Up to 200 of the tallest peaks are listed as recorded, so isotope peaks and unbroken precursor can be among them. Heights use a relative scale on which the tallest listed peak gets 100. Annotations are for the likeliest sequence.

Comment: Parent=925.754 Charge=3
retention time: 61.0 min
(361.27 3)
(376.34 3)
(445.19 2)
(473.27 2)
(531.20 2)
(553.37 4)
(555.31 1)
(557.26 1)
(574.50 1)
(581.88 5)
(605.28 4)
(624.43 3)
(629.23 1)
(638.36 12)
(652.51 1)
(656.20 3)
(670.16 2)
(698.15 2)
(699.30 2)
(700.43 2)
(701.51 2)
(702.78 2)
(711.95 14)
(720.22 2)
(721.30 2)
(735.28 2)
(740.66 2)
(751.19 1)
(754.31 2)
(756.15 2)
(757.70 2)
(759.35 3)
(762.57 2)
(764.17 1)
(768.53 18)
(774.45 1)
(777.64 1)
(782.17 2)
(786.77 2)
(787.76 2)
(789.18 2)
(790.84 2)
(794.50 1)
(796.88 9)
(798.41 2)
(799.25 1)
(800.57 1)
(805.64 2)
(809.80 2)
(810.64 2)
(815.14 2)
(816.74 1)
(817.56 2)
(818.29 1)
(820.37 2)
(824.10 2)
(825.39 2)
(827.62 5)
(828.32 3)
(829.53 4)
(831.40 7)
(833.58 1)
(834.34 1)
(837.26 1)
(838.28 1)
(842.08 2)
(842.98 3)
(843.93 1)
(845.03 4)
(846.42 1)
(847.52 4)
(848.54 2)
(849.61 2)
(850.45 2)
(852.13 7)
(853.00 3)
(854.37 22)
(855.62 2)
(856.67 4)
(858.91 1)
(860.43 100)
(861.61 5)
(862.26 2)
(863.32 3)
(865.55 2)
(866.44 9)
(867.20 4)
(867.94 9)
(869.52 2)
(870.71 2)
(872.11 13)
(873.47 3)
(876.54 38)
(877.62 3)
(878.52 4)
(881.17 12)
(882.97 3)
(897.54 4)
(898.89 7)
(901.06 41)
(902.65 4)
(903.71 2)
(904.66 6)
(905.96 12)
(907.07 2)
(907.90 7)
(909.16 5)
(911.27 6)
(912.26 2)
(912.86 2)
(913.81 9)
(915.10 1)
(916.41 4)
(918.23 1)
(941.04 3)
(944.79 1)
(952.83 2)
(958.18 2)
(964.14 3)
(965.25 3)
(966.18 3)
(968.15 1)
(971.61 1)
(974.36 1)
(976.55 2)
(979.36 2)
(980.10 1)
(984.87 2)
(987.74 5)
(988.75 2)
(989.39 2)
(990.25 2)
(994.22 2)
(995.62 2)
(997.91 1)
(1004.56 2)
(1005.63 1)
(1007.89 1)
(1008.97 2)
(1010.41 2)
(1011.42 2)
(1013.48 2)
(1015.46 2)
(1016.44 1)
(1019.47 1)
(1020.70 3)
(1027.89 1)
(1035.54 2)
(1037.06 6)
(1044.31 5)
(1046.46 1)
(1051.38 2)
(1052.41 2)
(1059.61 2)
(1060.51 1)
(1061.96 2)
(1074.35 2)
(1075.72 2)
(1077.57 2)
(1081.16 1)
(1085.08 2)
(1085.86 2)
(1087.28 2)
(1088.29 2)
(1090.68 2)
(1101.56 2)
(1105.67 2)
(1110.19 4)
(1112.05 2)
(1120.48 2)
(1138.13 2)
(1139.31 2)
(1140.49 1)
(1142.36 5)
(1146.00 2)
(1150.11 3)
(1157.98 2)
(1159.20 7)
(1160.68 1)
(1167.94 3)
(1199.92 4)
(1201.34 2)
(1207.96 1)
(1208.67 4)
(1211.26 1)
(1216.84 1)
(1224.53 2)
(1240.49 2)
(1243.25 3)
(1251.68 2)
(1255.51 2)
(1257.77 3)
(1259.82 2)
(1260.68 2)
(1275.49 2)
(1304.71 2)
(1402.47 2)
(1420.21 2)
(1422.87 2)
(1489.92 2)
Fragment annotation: 361.27 y3 | 605.28 y5 | 720.22 y6 | 1240.49 y10 | 638.36 b8++ | 711.95 b9++ | 768.53 b10++ | 796.88 b11++ | 1142.36 y10-H3PO4 | 1257.77 b8-H2O | 831.40 b12-H3PO4++ | 1037.06 b15-H3PO4++ | 1159.20 b17-H3PO4++
Best hit: [TMT6plex]-K[TMT6plex]SSQSEGIFLGS[Phospho]ES[Phospho]DEDSVR - secure
Modified residues: a TMT 6/10/11-plex tag on the N-terminus, a TMT 6/10/11-plex tag on K1, phosphorylation on S12 and phosphorylation on S14
Formula: C104[13C]8H183N27[15N]2O48P2
Monoisotopic mass: 2774.2455 Da
Intensity explained: 12%
Bond coverage: 7 of 19
Protein: Histone-lysine N-methyltransferase SETD2 (SETD2, Q9BYW2)
Position in protein: 310-329
Protein's organism: Homo sapiens

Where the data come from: organism=Homo sapiens. Recorded for this sample: strain: HEK293T; material: cells; extract: phosphopeptide enrichment (Fe-NTA); fraction: 4. Protein digestion was performed with trypsin. MS2 spectra: CID, acquired on Orbitrap Fusion Lumos. Expect fragment mass errors of up to 0.5 m/z.